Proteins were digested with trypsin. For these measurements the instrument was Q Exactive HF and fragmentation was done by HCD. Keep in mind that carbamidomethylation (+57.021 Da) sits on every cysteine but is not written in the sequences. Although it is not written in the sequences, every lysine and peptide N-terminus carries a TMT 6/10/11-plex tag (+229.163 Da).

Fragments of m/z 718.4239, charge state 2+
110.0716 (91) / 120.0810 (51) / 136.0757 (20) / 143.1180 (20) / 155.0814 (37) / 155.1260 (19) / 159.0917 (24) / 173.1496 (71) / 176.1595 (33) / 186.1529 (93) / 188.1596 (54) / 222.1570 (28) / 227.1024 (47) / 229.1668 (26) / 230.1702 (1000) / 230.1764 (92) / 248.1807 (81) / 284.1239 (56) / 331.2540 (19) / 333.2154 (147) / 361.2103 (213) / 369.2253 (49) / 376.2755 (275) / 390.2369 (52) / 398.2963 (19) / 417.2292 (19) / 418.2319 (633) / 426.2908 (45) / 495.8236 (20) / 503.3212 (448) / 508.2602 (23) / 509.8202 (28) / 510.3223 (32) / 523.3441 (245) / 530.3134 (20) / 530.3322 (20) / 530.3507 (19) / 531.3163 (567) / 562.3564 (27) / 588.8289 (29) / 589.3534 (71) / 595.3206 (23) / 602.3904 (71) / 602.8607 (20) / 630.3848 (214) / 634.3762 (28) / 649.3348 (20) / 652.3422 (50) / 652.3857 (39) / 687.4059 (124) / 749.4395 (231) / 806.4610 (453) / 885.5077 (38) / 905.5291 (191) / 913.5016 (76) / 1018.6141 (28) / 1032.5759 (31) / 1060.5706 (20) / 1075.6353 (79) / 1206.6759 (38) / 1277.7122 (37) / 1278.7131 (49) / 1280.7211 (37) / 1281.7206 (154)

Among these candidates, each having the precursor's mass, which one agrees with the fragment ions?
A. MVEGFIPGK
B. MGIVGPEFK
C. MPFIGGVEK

MGIVGPEFK, labeled B.

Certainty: 0.99
Marked peaks:
- 120.0810: imm(F)
- 155.0814: int GP
- 227.1024: int PE
- 230.1702: intact tag
- 284.1239: int GPE
- 333.2154: a1
- 361.2103: b1
- 376.2755: y1
- 390.2369: a2
- 418.2319: b2
- 503.3212: a3
- 523.3441: y2
- 531.3163: b3
- 602.3904: a4
- 630.3848: b4
- 634.3762: y3-H2O
- 652.3857: y3
- 687.4059: b5
- 749.4395: y4
- 806.4610: y5
- 885.5077: a7
- 905.5291: y6
- 913.5016: b7
- 1018.6141: y7
- 1032.5759: a8
- 1060.5706: b8
- 1075.6353: y8